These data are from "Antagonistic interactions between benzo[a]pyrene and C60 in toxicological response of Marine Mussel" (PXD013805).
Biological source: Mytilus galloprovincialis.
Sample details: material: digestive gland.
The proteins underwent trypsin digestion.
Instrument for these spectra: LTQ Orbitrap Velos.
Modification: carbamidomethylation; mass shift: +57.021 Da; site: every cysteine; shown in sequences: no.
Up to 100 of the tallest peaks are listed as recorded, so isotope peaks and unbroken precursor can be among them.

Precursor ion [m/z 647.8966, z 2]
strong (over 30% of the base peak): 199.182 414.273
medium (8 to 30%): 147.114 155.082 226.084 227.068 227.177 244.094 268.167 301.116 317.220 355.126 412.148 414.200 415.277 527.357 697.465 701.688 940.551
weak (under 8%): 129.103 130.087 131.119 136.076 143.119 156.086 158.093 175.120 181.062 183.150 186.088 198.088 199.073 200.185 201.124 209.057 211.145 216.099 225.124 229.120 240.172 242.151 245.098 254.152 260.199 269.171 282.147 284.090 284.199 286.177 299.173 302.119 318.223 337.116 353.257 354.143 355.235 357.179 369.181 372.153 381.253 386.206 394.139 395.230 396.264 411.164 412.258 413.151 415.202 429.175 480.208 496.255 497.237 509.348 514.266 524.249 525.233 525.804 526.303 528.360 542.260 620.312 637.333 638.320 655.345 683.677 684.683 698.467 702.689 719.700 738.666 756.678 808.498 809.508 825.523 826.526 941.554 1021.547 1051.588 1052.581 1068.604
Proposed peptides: {"LLQDQGIIPGIK": "firm"}
PTMs: none
Chemical formula: C59H103N15O17
Monoisotopic mass: 1293.7656 Da
Measured neutral mass: 1293.779 Da
Assigned peaks: y1 at 147.114, y2 at 260.199, y3 at 317.220, y4 at 414.273, y5 at 527.357, y7 at 697.465, y8 at 825.523, y9 at 940.551, y10 at 1068.604, b2 at 227.177, b3 at 355.235, b6 at 655.345, y1-18 at 129.103, y1-17 at 130.087, y4-18 at 396.264, y8-17 at 808.498, y10-17 at 1051.588, y10-18^2 at 525.804, b6-18 at 637.333, b6-17 at 638.320, a2 at 199.182, internal PG at 155.082, internal QG-28 at 158.093, internal IP-28 at 183.150, internal QG at 186.088, internal IP at 211.145, internal QD-28 at 216.099, internal LQ at 242.151, internal QD at 244.094, internal IPG at 268.167, internal GII at 284.199, internal QGI at 299.173, internal DQG at 301.116, internal LQD at 357.179, internal QDQ at 372.153, internal GIIP at 381.253, internal QGII at 412.258, internal DQGI at 414.200, internal QDQG at 429.175, internal PG+i at 156.086, a2+i at 200.185, internal QD+i at 245.098, internal IPG+i at 269.171, internal DQG+i at 302.119, y3+i at 318.223, internal DQGI+i at 415.202, y4+i at 415.277, y10-18^2+i at 526.303, y5+i at 528.360, y7+i at 698.467, y8-17+i at 809.508, y8+i at 826.526, y9+i at 941.554